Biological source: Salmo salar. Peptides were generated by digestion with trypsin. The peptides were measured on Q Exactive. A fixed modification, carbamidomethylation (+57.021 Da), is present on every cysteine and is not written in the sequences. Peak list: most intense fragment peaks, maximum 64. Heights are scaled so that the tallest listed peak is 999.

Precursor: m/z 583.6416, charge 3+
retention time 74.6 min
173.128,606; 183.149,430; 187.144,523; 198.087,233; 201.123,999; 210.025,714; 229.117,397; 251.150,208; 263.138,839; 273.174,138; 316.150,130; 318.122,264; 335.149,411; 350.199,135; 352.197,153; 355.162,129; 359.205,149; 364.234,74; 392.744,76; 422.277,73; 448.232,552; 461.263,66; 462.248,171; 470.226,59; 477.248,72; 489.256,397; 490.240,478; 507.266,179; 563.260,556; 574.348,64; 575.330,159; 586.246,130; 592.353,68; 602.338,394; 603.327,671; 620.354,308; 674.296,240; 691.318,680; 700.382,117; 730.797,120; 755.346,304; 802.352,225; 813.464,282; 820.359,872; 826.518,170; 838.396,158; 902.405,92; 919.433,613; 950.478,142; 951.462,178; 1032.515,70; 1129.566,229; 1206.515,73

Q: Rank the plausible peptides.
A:
  QQIHLPIVEQDICR [high]

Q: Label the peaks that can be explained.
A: 201.123 [int(VE-CO)]; 229.117 [int(VE)]; 251.150 [int(IH)]; 318.122 [y2-NH3]; 335.149 [y2]; 350.199 [b6-H2O^2]; 352.197 [b3-H2O]; 359.205 [b6^2]; 364.234 [int(IHL)]; 448.232 [y3]; 489.256 [b4-H2O]; 490.240 [b4-NH3]; 507.266 [b4]; 563.260 [y4]; 592.353 [a5]; 602.338 [b5-H2O]; 603.327 [b5-NH3]; 620.354 [b5]; 674.296 [y5-NH3]; 691.318 [y5]; 700.382 [b6-NH3]; 802.352 [y6-H2O]; 813.464 [b7-NH3]; 820.359 [y6]; 902.405 [y7-NH3]; 919.433 [y7]; 1032.515 [y8]; 1129.566 [y9]

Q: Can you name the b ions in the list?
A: b4, b5 and b6.

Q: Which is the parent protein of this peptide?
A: Prothrombin (LOC106561958, A0A1S3KUC3), residues 520 to 533 (not unique: other genes encoding it, 1).

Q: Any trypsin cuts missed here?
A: Zero.